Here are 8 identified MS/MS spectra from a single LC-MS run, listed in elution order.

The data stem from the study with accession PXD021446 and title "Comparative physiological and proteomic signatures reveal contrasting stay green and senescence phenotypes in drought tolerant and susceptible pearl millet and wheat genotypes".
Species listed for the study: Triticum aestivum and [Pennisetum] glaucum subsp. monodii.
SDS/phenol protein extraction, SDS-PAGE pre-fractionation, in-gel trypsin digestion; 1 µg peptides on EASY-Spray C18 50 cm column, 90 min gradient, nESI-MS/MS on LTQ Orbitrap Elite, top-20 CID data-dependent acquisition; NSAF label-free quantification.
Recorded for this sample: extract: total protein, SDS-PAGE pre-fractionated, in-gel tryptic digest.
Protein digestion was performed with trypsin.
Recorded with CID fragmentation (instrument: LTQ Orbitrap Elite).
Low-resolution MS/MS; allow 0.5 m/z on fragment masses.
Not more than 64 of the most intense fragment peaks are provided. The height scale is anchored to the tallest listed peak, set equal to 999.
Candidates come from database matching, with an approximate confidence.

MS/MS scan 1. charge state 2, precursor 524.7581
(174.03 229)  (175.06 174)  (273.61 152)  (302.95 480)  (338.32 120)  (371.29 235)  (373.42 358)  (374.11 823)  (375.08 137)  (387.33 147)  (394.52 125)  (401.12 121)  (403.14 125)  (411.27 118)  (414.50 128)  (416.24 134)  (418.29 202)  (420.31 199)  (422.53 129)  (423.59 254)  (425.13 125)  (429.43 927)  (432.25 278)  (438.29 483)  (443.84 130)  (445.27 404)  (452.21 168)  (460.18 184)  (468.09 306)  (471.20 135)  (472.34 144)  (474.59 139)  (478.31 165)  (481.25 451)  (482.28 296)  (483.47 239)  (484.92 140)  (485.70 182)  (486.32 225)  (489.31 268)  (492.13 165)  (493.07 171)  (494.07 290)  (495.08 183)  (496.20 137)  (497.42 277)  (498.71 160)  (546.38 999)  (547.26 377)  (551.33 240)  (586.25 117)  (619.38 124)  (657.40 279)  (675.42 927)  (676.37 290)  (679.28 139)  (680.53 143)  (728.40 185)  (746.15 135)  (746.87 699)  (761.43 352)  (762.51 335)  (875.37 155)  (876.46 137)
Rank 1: (ac)-MEAETAAKR
Match confidence: secure
Cleavages seen: 4 of 8
Ion assignments:
(174.03 229)[b1]  (175.06 174)[unassigned]  (273.61 152)[unassigned]  (302.95 480)[b2 or y2]  (338.32 120)[y6++]  (371.29 235)[unassigned]  (373.42 358)[unassigned]  (374.11 823)[b3 or y3]  (375.08 137)[unassigned]  (387.33 147)[unassigned]  (394.52 125)[unassigned]  (401.12 121)[unassigned]  (403.14 125)[unassigned]  (411.27 118)[unassigned]  (414.50 128)[unassigned]  (416.24 134)[unassigned]  (418.29 202)[unassigned]  (420.31 199)[unassigned]  (422.53 129)[unassigned]  (423.59 254)[unassigned]  (425.13 125)[unassigned]  (429.43 927)[unassigned]  (432.25 278)[unassigned]  (438.29 483)[y8++]  (443.84 130)[unassigned]  (445.27 404)[y4]  (452.21 168)[unassigned]  (460.18 184)[unassigned]  (468.09 306)[unassigned]  (471.20 135)[unassigned]  (472.34 144)[unassigned]  (474.59 139)[unassigned]  (478.31 165)[unassigned]  (481.25 451)[unassigned]  (482.28 296)[unassigned]  (483.47 239)[unassigned]  (484.92 140)[unassigned]  (485.70 182)[unassigned]  (486.32 225)[unassigned]  (489.31 268)[unassigned]  (492.13 165)[unassigned]  (493.07 171)[unassigned]  (494.07 290)[unassigned]  (495.08 183)[unassigned]  (496.20 137)[unassigned]  (497.42 277)[unassigned]  (498.71 160)[unassigned]  (546.38 999)[y5]  (547.26 377)[y5 13C]  (551.33 240)[unassigned]  (586.25 117)[b5-H2O]  (619.38 124)[unassigned]  (657.40 279)[unassigned]  (675.42 927)[y6]  (676.37 290)[y6 13C]  (679.28 139)[unassigned]  (680.53 143)[unassigned]  (728.40 185)[y7-H2O or b7-H2O]  (746.15 135)[b7 or y7]  (746.87 699)[unassigned]  (761.43 352)[unassigned]  (762.51 335)[unassigned]  (875.37 155)[y8]  (876.46 137)[unassigned]

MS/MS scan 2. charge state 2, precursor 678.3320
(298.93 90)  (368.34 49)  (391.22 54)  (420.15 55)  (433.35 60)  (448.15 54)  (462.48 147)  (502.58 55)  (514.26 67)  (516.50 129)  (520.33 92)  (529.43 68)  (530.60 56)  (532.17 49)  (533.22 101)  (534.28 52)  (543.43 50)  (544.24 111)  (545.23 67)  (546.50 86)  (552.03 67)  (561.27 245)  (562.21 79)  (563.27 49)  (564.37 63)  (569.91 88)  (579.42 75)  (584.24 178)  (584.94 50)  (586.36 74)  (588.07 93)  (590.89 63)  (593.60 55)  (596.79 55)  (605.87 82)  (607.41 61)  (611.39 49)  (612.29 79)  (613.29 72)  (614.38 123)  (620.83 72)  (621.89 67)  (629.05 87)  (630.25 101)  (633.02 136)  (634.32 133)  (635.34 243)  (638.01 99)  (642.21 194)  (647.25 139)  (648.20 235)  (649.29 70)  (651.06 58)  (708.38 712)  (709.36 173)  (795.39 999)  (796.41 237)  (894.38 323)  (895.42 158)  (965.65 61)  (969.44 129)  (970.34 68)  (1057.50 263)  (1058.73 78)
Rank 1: IGQYVSPGYSER
Match confidence: secure
Cleavages seen: 6 of 11; Protein: HVA22-like protein (LOC123079118, A0A9R1F747); Location: 103-114
Ion assignments:
(298.93 90)[unassigned]  (368.34 49)[unassigned]  (391.22 54)[y3]  (420.15 55)[unassigned]  (433.35 60)[unassigned]  (448.15 54)[unassigned]  (462.48 147)[unassigned]  (502.58 55)[unassigned]  (514.26 67)[unassigned]  (516.50 129)[unassigned]  (520.33 92)[unassigned]  (529.43 68)[y9++]  (530.60 56)[unassigned]  (532.17 49)[unassigned]  (533.22 101)[a5]  (534.28 52)[unassigned]  (543.43 50)[b5-H2O]  (544.24 111)[b5-NH3]  (545.23 67)[unassigned]  (546.50 86)[unassigned]  (552.03 67)[unassigned]  (561.27 245)[b5]  (562.21 79)[b5 13C]  (563.27 49)[unassigned]  (564.37 63)[unassigned]  (569.91 88)[unassigned]  (579.42 75)[unassigned]  (584.24 178)[unassigned]  (584.94 50)[unassigned]  (586.36 74)[unassigned]  (588.07 93)[unassigned]  (590.89 63)[unassigned]  (593.60 55)[unassigned]  (596.79 55)[unassigned]  (605.87 82)[unassigned]  (607.41 61)[unassigned]  (611.39 49)[y5]  (612.29 79)[unassigned]  (613.29 72)[unassigned]  (614.38 123)[unassigned]  (620.83 72)[unassigned]  (621.89 67)[unassigned]  (629.05 87)[unassigned]  (630.25 101)[b6-H2O]  (633.02 136)[unassigned]  (634.32 133)[unassigned]  (635.34 243)[unassigned]  (638.01 99)[unassigned]  (642.21 194)[unassigned]  (647.25 139)[unassigned]  (648.20 235)[b6]  (649.29 70)[b6 13C]  (651.06 58)[unassigned]  (708.38 712)[y6]  (709.36 173)[y6 13C]  (795.39 999)[y7]  (796.41 237)[y7 13C]  (894.38 323)[y8]  (895.42 158)[y8 13C]  (965.65 61)[unassigned]  (969.44 129)[unassigned]  (970.34 68)[unassigned]  (1057.50 263)[y9]  (1058.73 78)[unassigned]

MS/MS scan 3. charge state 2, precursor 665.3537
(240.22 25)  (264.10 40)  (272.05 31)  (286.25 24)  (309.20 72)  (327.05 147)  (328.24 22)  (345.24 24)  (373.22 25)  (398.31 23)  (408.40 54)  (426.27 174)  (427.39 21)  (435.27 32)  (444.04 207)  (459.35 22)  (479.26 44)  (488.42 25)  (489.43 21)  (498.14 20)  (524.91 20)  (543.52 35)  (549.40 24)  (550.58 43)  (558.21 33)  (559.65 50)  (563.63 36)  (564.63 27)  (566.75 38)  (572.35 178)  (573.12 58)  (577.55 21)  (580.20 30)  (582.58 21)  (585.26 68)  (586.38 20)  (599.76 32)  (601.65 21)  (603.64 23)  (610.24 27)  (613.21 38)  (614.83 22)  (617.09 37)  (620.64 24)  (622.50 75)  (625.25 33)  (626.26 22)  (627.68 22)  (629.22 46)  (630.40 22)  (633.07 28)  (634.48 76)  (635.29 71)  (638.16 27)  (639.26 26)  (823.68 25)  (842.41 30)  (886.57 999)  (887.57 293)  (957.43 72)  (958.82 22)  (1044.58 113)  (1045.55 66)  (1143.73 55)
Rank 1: SVVSAPETADVVR
Match confidence: secure
Cleavages seen: 4 of 12
Ion assignments:
(240.22 25)[unassigned]  (264.10 40)[unassigned]  (272.05 31)[unassigned]  (286.25 24)[b3]  (309.20 72)[unassigned]  (327.05 147)[unassigned]  (328.24 22)[unassigned]  (345.24 24)[a4]  (373.22 25)[unassigned]  (398.31 23)[unassigned]  (408.40 54)[unassigned]  (426.27 174)[b5-H2O]  (427.39 21)[b5-H2O 13C]  (435.27 32)[unassigned]  (444.04 207)[y8++ or b5]  (459.35 22)[unassigned]  (479.26 44)[unassigned]  (488.42 25)[y4]  (489.43 21)[unassigned]  (498.14 20)[unassigned]  (524.91 20)[unassigned]  (543.52 35)[unassigned]  (549.40 24)[unassigned]  (550.58 43)[unassigned]  (558.21 33)[unassigned]  (559.65 50)[unassigned]  (563.63 36)[unassigned]  (564.63 27)[unassigned]  (566.75 38)[unassigned]  (572.35 178)[y11++]  (573.12 58)[unassigned]  (577.55 21)[unassigned]  (580.20 30)[unassigned]  (582.58 21)[unassigned]  (585.26 68)[unassigned]  (586.38 20)[unassigned]  (599.76 32)[unassigned]  (601.65 21)[unassigned]  (603.64 23)[unassigned]  (610.24 27)[unassigned]  (613.21 38)[unassigned]  (614.83 22)[unassigned]  (617.09 37)[unassigned]  (620.64 24)[unassigned]  (622.50 75)[unassigned]  (625.25 33)[unassigned]  (626.26 22)[unassigned]  (627.68 22)[unassigned]  (629.22 46)[unassigned]  (630.40 22)[unassigned]  (633.07 28)[unassigned]  (634.48 76)[unassigned]  (635.29 71)[unassigned]  (638.16 27)[unassigned]  (639.26 26)[unassigned]  (823.68 25)[unassigned]  (842.41 30)[b9]  (886.57 999)[y8]  (887.57 293)[y8 13C]  (957.43 72)[unassigned]  (958.82 22)[unassigned]  (1044.58 113)[y10]  (1045.55 66)[y10 13C]  (1143.73 55)[y11]

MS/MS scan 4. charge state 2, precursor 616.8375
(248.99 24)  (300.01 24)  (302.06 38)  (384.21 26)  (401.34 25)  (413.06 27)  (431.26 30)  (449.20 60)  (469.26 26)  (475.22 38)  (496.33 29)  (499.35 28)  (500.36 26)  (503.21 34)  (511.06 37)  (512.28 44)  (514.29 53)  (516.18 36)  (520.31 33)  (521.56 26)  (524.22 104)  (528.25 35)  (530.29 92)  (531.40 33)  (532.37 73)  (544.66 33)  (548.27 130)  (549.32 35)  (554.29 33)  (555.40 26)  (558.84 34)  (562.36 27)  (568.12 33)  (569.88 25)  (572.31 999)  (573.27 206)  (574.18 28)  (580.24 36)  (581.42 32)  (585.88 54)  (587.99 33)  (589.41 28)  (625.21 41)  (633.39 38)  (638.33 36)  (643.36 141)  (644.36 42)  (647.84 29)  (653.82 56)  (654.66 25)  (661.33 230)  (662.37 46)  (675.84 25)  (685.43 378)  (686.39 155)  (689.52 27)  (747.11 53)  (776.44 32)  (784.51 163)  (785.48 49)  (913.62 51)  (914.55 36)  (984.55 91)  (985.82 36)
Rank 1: FTAEVIPVNSR
Match confidence: secure
Cleavages seen: 5 of 10
Ion assignments:
(248.99 24)[unassigned]  (300.01 24)[unassigned]  (302.06 38)[b3-H2O]  (384.21 26)[unassigned]  (401.34 25)[unassigned]  (413.06 27)[unassigned]  (431.26 30)[b4-H2O]  (449.20 60)[b4]  (469.26 26)[unassigned]  (475.22 38)[y4]  (496.33 29)[unassigned]  (499.35 28)[unassigned]  (500.36 26)[unassigned]  (503.21 34)[unassigned]  (511.06 37)[unassigned]  (512.28 44)[unassigned]  (514.29 53)[unassigned]  (516.18 36)[unassigned]  (520.31 33)[a5]  (521.56 26)[unassigned]  (524.22 104)[unassigned]  (528.25 35)[unassigned]  (530.29 92)[b5-H2O]  (531.40 33)[b5-H2O 13C]  (532.37 73)[unassigned]  (544.66 33)[unassigned]  (548.27 130)[b5]  (549.32 35)[b5 13C]  (554.29 33)[y5-H2O]  (555.40 26)[unassigned]  (558.84 34)[unassigned]  (562.36 27)[unassigned]  (568.12 33)[unassigned]  (569.88 25)[unassigned]  (572.31 999)[y5]  (573.27 206)[y5 13C]  (574.18 28)[unassigned]  (580.24 36)[unassigned]  (581.42 32)[unassigned]  (585.88 54)[unassigned]  (587.99 33)[unassigned]  (589.41 28)[unassigned]  (625.21 41)[unassigned]  (633.39 38)[a6]  (638.33 36)[unassigned]  (643.36 141)[b6-H2O]  (644.36 42)[b6-H2O 13C]  (647.84 29)[unassigned]  (653.82 56)[unassigned]  (654.66 25)[unassigned]  (661.33 230)[b6]  (662.37 46)[b6 13C]  (675.84 25)[unassigned]  (685.43 378)[y6]  (686.39 155)[y6 13C]  (689.52 27)[unassigned]  (747.11 53)[unassigned]  (776.44 32)[unassigned]  (784.51 163)[y7]  (785.48 49)[y7 13C]  (913.62 51)[unassigned]  (914.55 36)[unassigned]  (984.55 91)[y9]  (985.82 36)[unassigned]

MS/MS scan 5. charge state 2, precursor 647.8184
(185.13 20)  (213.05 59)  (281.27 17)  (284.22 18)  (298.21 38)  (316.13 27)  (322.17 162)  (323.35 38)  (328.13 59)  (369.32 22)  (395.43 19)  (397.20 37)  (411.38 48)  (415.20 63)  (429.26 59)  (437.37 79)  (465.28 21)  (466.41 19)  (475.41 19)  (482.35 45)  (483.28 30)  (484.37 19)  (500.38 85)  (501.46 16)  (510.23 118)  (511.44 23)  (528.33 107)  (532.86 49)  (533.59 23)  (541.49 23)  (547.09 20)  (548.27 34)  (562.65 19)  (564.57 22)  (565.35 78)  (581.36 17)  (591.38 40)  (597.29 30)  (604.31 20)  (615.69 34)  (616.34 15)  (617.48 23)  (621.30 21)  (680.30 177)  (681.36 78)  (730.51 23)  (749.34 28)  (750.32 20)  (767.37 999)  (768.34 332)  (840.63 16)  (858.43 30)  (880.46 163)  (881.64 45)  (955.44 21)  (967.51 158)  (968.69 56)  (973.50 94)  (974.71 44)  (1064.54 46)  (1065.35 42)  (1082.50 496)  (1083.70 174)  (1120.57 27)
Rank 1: LVDSLSDQDFR
Match confidence: secure
Cleavages seen: 10 of 10
Ion assignments:
(185.13 20)[unassigned]  (213.05 59)[b2]  (281.27 17)[unassigned]  (284.22 18)[unassigned]  (298.21 38)[unassigned]  (316.13 27)[unassigned]  (322.17 162)[y2]  (323.35 38)[unassigned]  (328.13 59)[b3]  (369.32 22)[unassigned]  (395.43 19)[unassigned]  (397.20 37)[b4-H2O]  (411.38 48)[unassigned]  (415.20 63)[b4]  (429.26 59)[unassigned]  (437.37 79)[y3]  (465.28 21)[unassigned]  (466.41 19)[unassigned]  (475.41 19)[unassigned]  (482.35 45)[unassigned]  (483.28 30)[unassigned]  (484.37 19)[unassigned]  (500.38 85)[a5]  (501.46 16)[unassigned]  (510.23 118)[b5-H2O]  (511.44 23)[unassigned]  (528.33 107)[b5]  (532.86 49)[unassigned]  (533.59 23)[unassigned]  (541.49 23)[unassigned]  (547.09 20)[unassigned]  (548.27 34)[y4-NH3]  (562.65 19)[unassigned]  (564.57 22)[unassigned]  (565.35 78)[y4]  (581.36 17)[unassigned]  (591.38 40)[y10++]  (597.29 30)[b6-H2O]  (604.31 20)[unassigned]  (615.69 34)[unassigned]  (616.34 15)[unassigned]  (617.48 23)[unassigned]  (621.30 21)[unassigned]  (680.30 177)[y5]  (681.36 78)[y5 13C]  (730.51 23)[b7]  (749.34 28)[y6-H2O]  (750.32 20)[unassigned]  (767.37 999)[y6]  (768.34 332)[y6 13C]  (840.63 16)[unassigned]  (858.43 30)[b8]  (880.46 163)[y7]  (881.64 45)[y7 13C]  (955.44 21)[b9-H2O]  (967.51 158)[y8]  (968.69 56)[y8 13C]  (973.50 94)[b9]  (974.71 44)[unassigned]  (1064.54 46)[y9-H2O]  (1065.35 42)[unassigned]  (1082.50 496)[y9]  (1083.70 174)[unassigned]  (1120.57 27)[b10]

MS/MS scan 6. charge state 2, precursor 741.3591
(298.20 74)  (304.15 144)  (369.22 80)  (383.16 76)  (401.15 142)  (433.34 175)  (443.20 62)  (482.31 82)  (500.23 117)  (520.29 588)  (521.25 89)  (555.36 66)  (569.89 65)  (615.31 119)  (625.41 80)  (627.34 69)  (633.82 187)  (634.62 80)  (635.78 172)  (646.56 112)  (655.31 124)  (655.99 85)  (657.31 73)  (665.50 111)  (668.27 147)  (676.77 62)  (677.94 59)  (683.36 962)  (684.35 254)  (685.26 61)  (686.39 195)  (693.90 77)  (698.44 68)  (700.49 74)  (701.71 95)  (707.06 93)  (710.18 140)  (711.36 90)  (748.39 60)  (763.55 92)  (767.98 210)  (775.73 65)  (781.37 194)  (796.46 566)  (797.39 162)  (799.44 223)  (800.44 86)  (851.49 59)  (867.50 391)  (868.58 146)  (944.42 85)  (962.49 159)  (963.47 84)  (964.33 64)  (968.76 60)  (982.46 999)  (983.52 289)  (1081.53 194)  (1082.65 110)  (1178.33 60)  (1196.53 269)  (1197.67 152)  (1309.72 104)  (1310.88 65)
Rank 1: TALDVDALYSEER
Match confidence: secure
Cleavages seen: 10 of 12
Ion assignments:
(298.20 74)[unassigned]  (304.15 144)[y2]  (369.22 80)[unassigned]  (383.16 76)[b4-H2O]  (401.15 142)[b4]  (433.34 175)[y3]  (443.20 62)[unassigned]  (482.31 82)[b5-H2O]  (500.23 117)[b5]  (520.29 588)[y4]  (521.25 89)[y4 13C]  (555.36 66)[unassigned]  (569.89 65)[unassigned]  (615.31 119)[b6]  (625.41 80)[unassigned]  (627.34 69)[unassigned]  (633.82 187)[unassigned]  (634.62 80)[unassigned]  (635.78 172)[unassigned]  (646.56 112)[unassigned]  (655.31 124)[y11++]  (655.99 85)[unassigned]  (657.31 73)[unassigned]  (665.50 111)[unassigned]  (668.27 147)[b7-H2O]  (676.77 62)[unassigned]  (677.94 59)[unassigned]  (683.36 962)[y5]  (684.35 254)[y5 13C]  (685.26 61)[unassigned]  (686.39 195)[b7]  (693.90 77)[unassigned]  (698.44 68)[unassigned]  (700.49 74)[unassigned]  (701.71 95)[unassigned]  (707.06 93)[unassigned]  (710.18 140)[unassigned]  (711.36 90)[unassigned]  (748.39 60)[unassigned]  (763.55 92)[unassigned]  (767.98 210)[unassigned]  (775.73 65)[unassigned]  (781.37 194)[b8-H2O]  (796.46 566)[y6]  (797.39 162)[y6 13C]  (799.44 223)[b8]  (800.44 86)[b8 13C]  (851.49 59)[unassigned]  (867.50 391)[y7]  (868.58 146)[y7 13C]  (944.42 85)[b9-H2O]  (962.49 159)[b9]  (963.47 84)[b9 13C]  (964.33 64)[unassigned]  (968.76 60)[unassigned]  (982.46 999)[y8]  (983.52 289)[y8 13C]  (1081.53 194)[y9]  (1082.65 110)[y9 13C]  (1178.33 60)[unassigned]  (1196.53 269)[y10]  (1197.67 152)[y10 13C]  (1309.72 104)[y11]  (1310.88 65)[y11 13C]

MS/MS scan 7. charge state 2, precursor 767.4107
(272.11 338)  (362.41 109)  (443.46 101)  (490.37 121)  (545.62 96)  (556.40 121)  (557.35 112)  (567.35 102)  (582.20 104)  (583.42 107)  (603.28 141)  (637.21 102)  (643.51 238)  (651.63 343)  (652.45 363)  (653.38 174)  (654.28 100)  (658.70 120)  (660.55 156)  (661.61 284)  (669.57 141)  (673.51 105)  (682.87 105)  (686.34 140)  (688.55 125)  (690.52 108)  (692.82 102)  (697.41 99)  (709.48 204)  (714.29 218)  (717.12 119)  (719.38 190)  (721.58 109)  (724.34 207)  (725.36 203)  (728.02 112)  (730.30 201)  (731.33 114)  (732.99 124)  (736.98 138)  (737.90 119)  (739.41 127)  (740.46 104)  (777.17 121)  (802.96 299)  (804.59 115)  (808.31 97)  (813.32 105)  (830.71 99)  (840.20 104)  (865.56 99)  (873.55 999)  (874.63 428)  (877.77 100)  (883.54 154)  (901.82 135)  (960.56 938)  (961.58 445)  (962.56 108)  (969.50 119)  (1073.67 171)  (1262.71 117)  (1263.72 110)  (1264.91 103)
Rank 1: LVTFLSPDDTAGAVK
Match confidence: probable
Cleavages seen: 3 of 14; Protein: Pyrophosphate--fructose 6-phosphate 1-phosphotransferase subunit alpha (LOC123110593, A0A3B6LFH5); Location: 109-123
Ion assignments:
(272.11 338)[unassigned]  (362.41 109)[unassigned]  (443.46 101)[b4-H2O]  (490.37 121)[unassigned]  (545.62 96)[unassigned]  (556.40 121)[b5-H2O]  (557.35 112)[unassigned]  (567.35 102)[unassigned]  (582.20 104)[unassigned]  (583.42 107)[unassigned]  (603.28 141)[unassigned]  (637.21 102)[unassigned]  (643.51 238)[b6-H2O]  (651.63 343)[unassigned]  (652.45 363)[y13-H2O++]  (653.38 174)[unassigned]  (654.28 100)[unassigned]  (658.70 120)[unassigned]  (660.55 156)[unassigned]  (661.61 284)[unassigned]  (669.57 141)[unassigned]  (673.51 105)[unassigned]  (682.87 105)[unassigned]  (686.34 140)[unassigned]  (688.55 125)[unassigned]  (690.52 108)[unassigned]  (692.82 102)[unassigned]  (697.41 99)[unassigned]  (709.48 204)[unassigned]  (714.29 218)[unassigned]  (717.12 119)[unassigned]  (719.38 190)[unassigned]  (721.58 109)[unassigned]  (724.34 207)[unassigned]  (725.36 203)[unassigned]  (728.02 112)[unassigned]  (730.30 201)[unassigned]  (731.33 114)[unassigned]  (732.99 124)[unassigned]  (736.98 138)[unassigned]  (737.90 119)[unassigned]  (739.41 127)[unassigned]  (740.46 104)[unassigned]  (777.17 121)[unassigned]  (802.96 299)[unassigned]  (804.59 115)[unassigned]  (808.31 97)[unassigned]  (813.32 105)[unassigned]  (830.71 99)[unassigned]  (840.20 104)[unassigned]  (865.56 99)[unassigned]  (873.55 999)[y9]  (874.63 428)[y9 13C]  (877.77 100)[unassigned]  (883.54 154)[unassigned]  (901.82 135)[unassigned]  (960.56 938)[y10]  (961.58 445)[y10 13C]  (962.56 108)[unassigned]  (969.50 119)[unassigned]  (1073.67 171)[y11]  (1262.71 117)[unassigned]  (1263.72 110)[unassigned]  (1264.91 103)[unassigned]

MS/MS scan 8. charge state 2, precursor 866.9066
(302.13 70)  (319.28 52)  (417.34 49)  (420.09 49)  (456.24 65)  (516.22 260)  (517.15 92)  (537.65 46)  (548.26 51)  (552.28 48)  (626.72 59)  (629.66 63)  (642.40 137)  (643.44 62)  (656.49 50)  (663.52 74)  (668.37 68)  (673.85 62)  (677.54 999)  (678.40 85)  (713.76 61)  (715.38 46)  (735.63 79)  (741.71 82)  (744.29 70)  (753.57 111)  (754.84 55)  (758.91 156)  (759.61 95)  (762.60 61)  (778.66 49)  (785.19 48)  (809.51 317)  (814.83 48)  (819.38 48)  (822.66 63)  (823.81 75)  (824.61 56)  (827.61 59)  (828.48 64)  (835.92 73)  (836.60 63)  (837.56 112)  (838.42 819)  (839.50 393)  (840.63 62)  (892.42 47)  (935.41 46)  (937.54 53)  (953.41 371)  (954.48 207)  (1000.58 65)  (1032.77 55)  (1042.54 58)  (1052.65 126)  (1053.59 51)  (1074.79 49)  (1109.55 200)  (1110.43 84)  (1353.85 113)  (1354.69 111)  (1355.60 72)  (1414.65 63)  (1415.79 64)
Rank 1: DTYPFGVDPVWHGSR
Match confidence: secure
Cleavages seen: 11 of 14
Ion assignments:
(302.13 70)[y3-NH3]  (319.28 52)[y3]  (417.34 49)[unassigned]  (420.09 49)[unassigned]  (456.24 65)[y4]  (516.22 260)[unassigned]  (517.15 92)[unassigned]  (537.65 46)[unassigned]  (548.26 51)[unassigned]  (552.28 48)[unassigned]  (626.72 59)[unassigned]  (629.66 63)[unassigned]  (642.40 137)[y5]  (643.44 62)[y5 13C]  (656.49 50)[unassigned]  (663.52 74)[b6-H2O]  (668.37 68)[unassigned]  (673.85 62)[unassigned]  (677.54 999)[y12++]  (678.40 85)[unassigned]  (713.76 61)[unassigned]  (715.38 46)[unassigned]  (735.63 79)[unassigned]  (741.71 82)[y6]  (744.29 70)[unassigned]  (753.57 111)[unassigned]  (754.84 55)[unassigned]  (758.91 156)[y13++]  (759.61 95)[unassigned]  (762.60 61)[unassigned]  (778.66 49)[unassigned]  (785.19 48)[unassigned]  (809.51 317)[y14++]  (814.83 48)[unassigned]  (819.38 48)[unassigned]  (822.66 63)[unassigned]  (823.81 75)[unassigned]  (824.61 56)[unassigned]  (827.61 59)[unassigned]  (828.48 64)[unassigned]  (835.92 73)[unassigned]  (836.60 63)[unassigned]  (837.56 112)[unassigned]  (838.42 819)[y7]  (839.50 393)[y7 13C]  (840.63 62)[unassigned]  (892.42 47)[unassigned]  (935.41 46)[y8-H2O]  (937.54 53)[unassigned]  (953.41 371)[y8]  (954.48 207)[y8 13C]  (1000.58 65)[unassigned]  (1032.77 55)[unassigned]  (1042.54 58)[unassigned]  (1052.65 126)[y9]  (1053.59 51)[y9 13C]  (1074.79 49)[unassigned]  (1109.55 200)[y10]  (1110.43 84)[y10 13C]  (1353.85 113)[y12]  (1354.69 111)[y12 13C]  (1355.60 72)[unassigned]  (1414.65 63)[b12]  (1415.79 64)[b12 13C]